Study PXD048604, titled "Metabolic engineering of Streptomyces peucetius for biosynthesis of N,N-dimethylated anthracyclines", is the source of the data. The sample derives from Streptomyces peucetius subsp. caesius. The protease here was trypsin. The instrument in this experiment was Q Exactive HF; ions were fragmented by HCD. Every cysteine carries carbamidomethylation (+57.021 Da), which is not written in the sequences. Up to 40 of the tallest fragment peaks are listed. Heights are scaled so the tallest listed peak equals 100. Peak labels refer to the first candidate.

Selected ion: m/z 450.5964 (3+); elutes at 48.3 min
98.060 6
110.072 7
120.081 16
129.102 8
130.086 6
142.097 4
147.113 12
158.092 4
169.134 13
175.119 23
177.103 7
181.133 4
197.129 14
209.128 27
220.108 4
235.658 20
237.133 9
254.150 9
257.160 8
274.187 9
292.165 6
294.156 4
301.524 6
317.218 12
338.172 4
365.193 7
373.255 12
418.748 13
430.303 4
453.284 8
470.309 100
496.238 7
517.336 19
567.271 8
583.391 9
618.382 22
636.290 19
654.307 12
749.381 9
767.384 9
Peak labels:
- y1 +R, 175.119
- y2 +V, 274.187
- y3 +V, 373.255
- y4 +P, 470.309
- y4²⁺, 235.658
- y5 +L, 583.391
- b2 +VH, 237.133
- b3 +G, 294.156
- b4 +A, 365.193
- b5 +M, 496.238
- b6 +A, 567.271
- b7 +S, 654.307
- b8 +L, 767.384
- y1-NH3, 158.092
- y2-NH3, 257.160
- y4-NH3, 453.284
- b7-H2O, 636.290
- b8-H2O, 749.381
- int PV-CO, 169.134
- int PV, 197.129
- imm H, 110.072
Top candidate: VHGAMASLLPVVR, probability 99%
Formula: C60H104N18O15S
Precursor mass error: +1.8 ppm
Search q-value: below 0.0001
From protein: Alpha/beta fold hydrolase (OGH68_09305, A0ABY6I3V8)
Location: 122-134
Taxon: Streptomyces peucetius
Order taken from the database: V1-H2